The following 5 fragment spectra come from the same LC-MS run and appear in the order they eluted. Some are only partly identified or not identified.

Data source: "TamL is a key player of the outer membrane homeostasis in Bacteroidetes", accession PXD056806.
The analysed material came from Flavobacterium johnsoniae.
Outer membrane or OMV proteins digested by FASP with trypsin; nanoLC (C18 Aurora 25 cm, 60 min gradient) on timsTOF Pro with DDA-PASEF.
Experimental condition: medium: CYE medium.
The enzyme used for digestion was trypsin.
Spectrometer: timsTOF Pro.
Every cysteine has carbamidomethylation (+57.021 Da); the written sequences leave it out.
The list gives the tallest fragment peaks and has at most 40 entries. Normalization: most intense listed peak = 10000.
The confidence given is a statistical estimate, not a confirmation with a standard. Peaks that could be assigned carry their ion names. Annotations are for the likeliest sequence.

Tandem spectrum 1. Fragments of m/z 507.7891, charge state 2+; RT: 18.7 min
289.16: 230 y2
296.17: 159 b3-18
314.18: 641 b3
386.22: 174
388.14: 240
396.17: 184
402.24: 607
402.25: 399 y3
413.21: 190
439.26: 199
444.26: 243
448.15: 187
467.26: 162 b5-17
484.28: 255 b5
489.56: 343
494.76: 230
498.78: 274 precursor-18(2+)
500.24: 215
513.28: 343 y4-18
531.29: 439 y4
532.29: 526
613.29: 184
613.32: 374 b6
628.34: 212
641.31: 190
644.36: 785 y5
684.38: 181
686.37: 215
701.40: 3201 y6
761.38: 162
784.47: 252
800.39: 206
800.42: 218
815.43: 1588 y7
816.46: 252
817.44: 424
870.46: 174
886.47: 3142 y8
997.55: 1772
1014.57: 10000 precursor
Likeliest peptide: KANGIELNR
Estimated confidence: very high
Elemental formula: C42H75N15O14
Cleavages seen: 7 of 8
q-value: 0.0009
Species: Flavobacterium johnsoniae
Termini: one end was not made by the enzyme

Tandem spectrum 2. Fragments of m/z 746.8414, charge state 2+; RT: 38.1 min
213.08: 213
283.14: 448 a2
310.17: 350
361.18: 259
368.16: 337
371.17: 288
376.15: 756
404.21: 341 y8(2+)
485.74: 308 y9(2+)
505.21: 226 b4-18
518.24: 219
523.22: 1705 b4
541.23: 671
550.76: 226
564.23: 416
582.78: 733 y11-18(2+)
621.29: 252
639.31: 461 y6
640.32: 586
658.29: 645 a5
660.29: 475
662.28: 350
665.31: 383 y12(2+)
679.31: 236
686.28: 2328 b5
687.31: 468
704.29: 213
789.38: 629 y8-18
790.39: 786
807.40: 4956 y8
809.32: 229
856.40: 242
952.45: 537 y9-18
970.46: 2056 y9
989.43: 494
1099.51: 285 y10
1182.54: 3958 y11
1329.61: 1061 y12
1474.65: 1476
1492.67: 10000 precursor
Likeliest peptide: YFT[Dehydrated]EYPAGSGQYK
Estimated confidence: high
Elemental formula: C71H93N15O21
Cleavages seen: 6 of 12
Species: Flavobacterium johnsoniae

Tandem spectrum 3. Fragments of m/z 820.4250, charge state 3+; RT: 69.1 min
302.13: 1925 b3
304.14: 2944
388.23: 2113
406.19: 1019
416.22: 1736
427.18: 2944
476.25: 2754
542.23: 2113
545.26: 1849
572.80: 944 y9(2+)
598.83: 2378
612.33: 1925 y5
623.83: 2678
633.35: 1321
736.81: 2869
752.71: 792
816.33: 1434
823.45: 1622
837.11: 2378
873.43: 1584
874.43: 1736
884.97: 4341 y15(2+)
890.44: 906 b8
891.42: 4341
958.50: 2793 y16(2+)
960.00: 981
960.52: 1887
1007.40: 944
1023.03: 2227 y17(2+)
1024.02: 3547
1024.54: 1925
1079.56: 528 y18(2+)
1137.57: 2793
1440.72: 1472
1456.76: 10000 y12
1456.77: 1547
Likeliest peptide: VSDIEFQAIPNTQYQLHINTK
Estimated confidence: high
Elemental formula: C110H171N29O35
Cleavages seen: 8 of 20
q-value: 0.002
Species: Flavobacterium johnsoniae
Termini: one end was not made by the enzyme

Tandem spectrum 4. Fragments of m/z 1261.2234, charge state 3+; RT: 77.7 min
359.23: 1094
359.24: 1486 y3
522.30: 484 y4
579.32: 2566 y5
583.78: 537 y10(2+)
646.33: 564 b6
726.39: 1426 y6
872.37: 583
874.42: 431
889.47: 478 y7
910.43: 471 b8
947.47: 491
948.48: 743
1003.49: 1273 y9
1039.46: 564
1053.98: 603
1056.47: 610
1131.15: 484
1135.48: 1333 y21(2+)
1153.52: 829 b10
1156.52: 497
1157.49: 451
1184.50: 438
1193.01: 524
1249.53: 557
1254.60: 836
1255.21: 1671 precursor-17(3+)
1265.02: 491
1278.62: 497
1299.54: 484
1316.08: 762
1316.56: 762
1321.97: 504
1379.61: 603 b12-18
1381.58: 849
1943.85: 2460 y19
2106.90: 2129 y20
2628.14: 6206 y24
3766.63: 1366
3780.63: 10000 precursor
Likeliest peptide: VMTINSTYDQPFNYYGGSGTDDTSYGGYFGYALR isolated at M+1
Estimated confidence: high
Elemental formula: C170H234N40O57S
Cleavages seen: 13 of 33
Species: Flavobacterium johnsoniae

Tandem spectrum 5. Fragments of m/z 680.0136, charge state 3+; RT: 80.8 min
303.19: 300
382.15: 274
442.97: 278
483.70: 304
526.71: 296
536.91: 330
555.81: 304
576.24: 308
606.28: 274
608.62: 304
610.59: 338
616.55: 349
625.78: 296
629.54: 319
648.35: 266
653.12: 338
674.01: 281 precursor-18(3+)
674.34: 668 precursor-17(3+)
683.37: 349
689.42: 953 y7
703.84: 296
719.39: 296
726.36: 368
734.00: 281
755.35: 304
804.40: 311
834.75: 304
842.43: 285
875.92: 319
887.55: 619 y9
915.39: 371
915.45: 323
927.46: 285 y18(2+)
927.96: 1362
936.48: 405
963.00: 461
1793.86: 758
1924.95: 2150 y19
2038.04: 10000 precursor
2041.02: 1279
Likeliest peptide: LAGDAQELESVVVTTALGVK, carrying a calcium ion in place of two protons (+37.947 Da) at an undetermined site
Estimated confidence: low